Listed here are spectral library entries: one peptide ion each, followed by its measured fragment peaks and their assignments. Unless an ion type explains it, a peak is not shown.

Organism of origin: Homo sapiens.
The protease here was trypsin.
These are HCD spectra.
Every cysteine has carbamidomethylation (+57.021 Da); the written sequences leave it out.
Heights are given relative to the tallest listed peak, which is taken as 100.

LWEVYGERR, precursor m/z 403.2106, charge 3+
102.055 7 imm. E
112.087 9 imm. R-17
136.075 85 imm. Y
158.092 6 y_1-17
159.091 38 imm. W
166.113 11 y_2^2+
175.118 87 y_1
201.123 33 internal EV-28
229.117 10 internal EV
272.174 22 a_2
288.133 7 internal WE-28
300.169 7 b_2
316.128 23 internal WE
331.218 17 y_2
332.162 6 y_5-17^2+
340.676 18 y_5^2+
390.210 41 y_6^2+
445.725 29 y_7-18^2+
454.731 100 y_7^2+
500.255 23 y_4-17
517.284 9 y_4
539.258 11 y_8-17^2+
547.770 95 y_8^2+
663.318 30 y_5-17
680.345 15 y_5
762.387 12 y_6-17
779.411 7 y_6
891.429 6 y_7-17
P(correct): 99%

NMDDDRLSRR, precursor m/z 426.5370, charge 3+
104.053 32 imm. M
112.087 21 imm. R-17
157.108 14 y_1-18
175.118 100 y_1
218.095 30 a_2
229.063 16 b_2-17
266.171 12 y_4^2+
306.501 32 y_7^3+
335.216 11 y_5-18^2+
335.707 23 y_5-17^2+
344.221 35 y_5^2+
388.522 16 y_9^3+
392.729 20 y_6-18^2+
393.221 41 y_6-17^2+
401.734 41 y_6^2+
420.861 27 precursor-17^3+
450.242 28 y_7-18^2+
450.734 32 y_7-17^2+
459.248 27 y_7^2+
507.755 33 y_8-18^2+
508.249 63 y_8-17^2+
516.761 43 y_8^2+
573.276 15 y_9-18^2+
573.768 15 y_9-17^2+
582.281 11 y_9^2+
P(correct): 99%

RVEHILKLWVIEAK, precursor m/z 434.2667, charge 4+
110.072 26 imm. H
129.103 77 y_1-18
130.087 18 y_1-17
147.113 24 y_1
159.092 12 imm. W
185.166 7 internal VI-28
200.140 18 y_2-18
201.088 5 internal EA
201.125 9 y_2-17
213.160 5 internal VI
215.140 4 internal IE-28
218.151 100 y_2
242.187 10 internal LK
243.135 11 internal IE
256.178 7 b_2
258.161 5 internal WV-28
261.644 11 b_4^2+
286.156 5 internal WV
300.172 8 internal LW
314.173 4 internal IEA
318.186 5 b_5^2+
329.183 30 y_3-18
342.205 3 internal VIE
347.193 15 y_3
355.271 5 internal ILK
357.226 7 a_3
367.211 3 b_3-18
385.221 45 b_3
399.241 5 internal LWV
460.278 52 y_4
486.312 6 b_8-18^2+
493.809 4 y_8^2+
494.288 8 a_4
495.319 6 b_8^2+
522.280 83 b_4
527.336 7 internal KLWV
541.352 3 internal LKLW
550.351 5 y_9^2+
559.347 28 y_5
607.374 7 a_5
635.365 18 b_5
637.894 8 b_10^2+
745.426 14 y_6
748.449 22 b_6
858.512 18 y_7
P(correct): 99%

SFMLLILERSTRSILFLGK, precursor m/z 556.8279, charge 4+
120.081 29 imm. F
129.102 15 y_1-18
130.086 9 y_1-17
147.113 9 y_1
186.124 8 y_2-18
187.108 3 y_2-17
199.180 6 internal LL-28
204.134 18 y_2
207.113 100 a_2
217.137 14 internal ML-28
227.175 3 internal LL
235.107 19 b_2
245.131 7 internal ML
317.218 4 y_3
358.216 4 internal MLL
366.148 3 b_3
464.286 2 y_4
582.690 6 y_15^3+
620.387 11 y_16^3+
639.387 3 y_11^2+
664.067 17 y_17^3+
808.486 3 y_14-17^2+
816.994 4 y_14^2+
865.025 3 y_15-17^2+
873.538 5 y_15^2+
874.032 7 y_15^2+ isotope
930.077 2 y_16^2+
P(correct): 99%